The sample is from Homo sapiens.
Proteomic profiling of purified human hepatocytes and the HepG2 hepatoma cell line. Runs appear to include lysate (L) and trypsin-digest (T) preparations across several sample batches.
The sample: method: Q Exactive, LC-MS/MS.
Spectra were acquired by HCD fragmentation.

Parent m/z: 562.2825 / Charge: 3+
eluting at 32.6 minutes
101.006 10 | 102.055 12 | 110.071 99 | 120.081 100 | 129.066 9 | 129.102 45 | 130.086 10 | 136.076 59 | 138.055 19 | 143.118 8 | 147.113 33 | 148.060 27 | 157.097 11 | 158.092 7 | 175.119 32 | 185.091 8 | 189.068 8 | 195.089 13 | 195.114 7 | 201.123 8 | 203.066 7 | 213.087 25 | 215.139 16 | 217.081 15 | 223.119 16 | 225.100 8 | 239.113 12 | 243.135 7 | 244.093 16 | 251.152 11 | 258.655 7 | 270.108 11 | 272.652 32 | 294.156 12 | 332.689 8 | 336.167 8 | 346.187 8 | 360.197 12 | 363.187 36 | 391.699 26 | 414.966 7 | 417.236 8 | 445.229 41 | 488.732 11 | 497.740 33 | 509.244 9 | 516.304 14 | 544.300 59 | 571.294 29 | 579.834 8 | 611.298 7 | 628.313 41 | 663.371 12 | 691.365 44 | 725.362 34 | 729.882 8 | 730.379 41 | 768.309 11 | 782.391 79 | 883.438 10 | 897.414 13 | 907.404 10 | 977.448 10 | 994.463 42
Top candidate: HLGHVFPDGPGPNGQR - 99%
Mods: none | Elemental formula: C74H109N25O21 | Theoretical neutral mass: 1683.8230 Da | Error: +1.6 ppm | Explained intensity: 66% | Bonds covered: 11 of 15 | Source protein: Methionine-R-sulfoxide reductase B2, mitochondrial (MSRB2, Q9Y3D2) | Neutral mass: 1683.826 Da
What each peak is:
110.07 immonium H
120.08 immonium F
158.09 y1-NH3
175.12 y1
185.09 int. PD-CO
195.09 int. GH
213.09 int. PD
223.12 b4++
251.15 b2
270.11 int. PDG
272.65 b5++
294.16 int. GHV
346.19 b6++
360.20 y3
363.19 y7++
391.70 y8++
417.24 a4
445.23 b4
488.73 y10-H2O++
497.74 y10++
516.30 a5
544.30 b5
571.29 y5
611.30 y6-NH3
628.31 y6
663.37 a6
691.37 b6
725.36 y7
782.39 y8
897.41 y9
977.45 y10-NH3
994.46 y10